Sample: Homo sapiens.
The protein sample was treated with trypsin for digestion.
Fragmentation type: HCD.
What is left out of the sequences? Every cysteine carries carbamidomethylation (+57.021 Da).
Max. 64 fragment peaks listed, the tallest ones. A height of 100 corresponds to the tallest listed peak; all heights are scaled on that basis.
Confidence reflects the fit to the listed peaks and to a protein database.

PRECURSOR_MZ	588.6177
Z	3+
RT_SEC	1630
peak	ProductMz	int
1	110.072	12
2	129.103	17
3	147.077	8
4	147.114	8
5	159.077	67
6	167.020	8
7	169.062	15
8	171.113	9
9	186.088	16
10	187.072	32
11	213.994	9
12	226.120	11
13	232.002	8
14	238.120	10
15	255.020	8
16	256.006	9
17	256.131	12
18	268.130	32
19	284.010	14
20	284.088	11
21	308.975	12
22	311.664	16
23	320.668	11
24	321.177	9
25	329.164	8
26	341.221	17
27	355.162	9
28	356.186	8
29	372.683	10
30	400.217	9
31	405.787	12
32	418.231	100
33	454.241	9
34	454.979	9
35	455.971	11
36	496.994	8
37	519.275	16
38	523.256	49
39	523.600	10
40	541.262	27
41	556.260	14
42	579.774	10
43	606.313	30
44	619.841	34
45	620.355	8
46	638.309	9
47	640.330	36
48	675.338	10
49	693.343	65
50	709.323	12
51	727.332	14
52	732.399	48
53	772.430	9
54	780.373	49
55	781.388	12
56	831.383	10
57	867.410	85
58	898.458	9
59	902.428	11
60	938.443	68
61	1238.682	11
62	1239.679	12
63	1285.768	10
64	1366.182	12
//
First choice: DAPTSPASVASSSSTPSSK [very strong]
Chemical formula: C71H118N20O32
Calculated mass: 1762.8221 Da
Error: +5.2 ppm
Matched intensity: 52%
Cleavages seen: 11 of 18
Measured neutral mass: 1762.831 Da
Stretches of unproven order: D1-A2, P3-S8
Matched peaks: 418.231 y4 | 867.410 y9 | 938.443 y10 | 159.077 a2 | 693.343 y7 | 780.373 y8 | 187.072 b2 | 606.313 y6 | 541.262 PTSPAS internal | 129.103 y1-H2O | 519.275 y5 | 169.062 b2-H2O | 727.332 b8 | 709.323 b8-H2O | 256.131 a3 | 675.338 y7-H2O | 171.113 VA internal | 321.177 y3 | 638.309 y14-NH3(2+) | 400.217 y4-H2O | 147.114 y1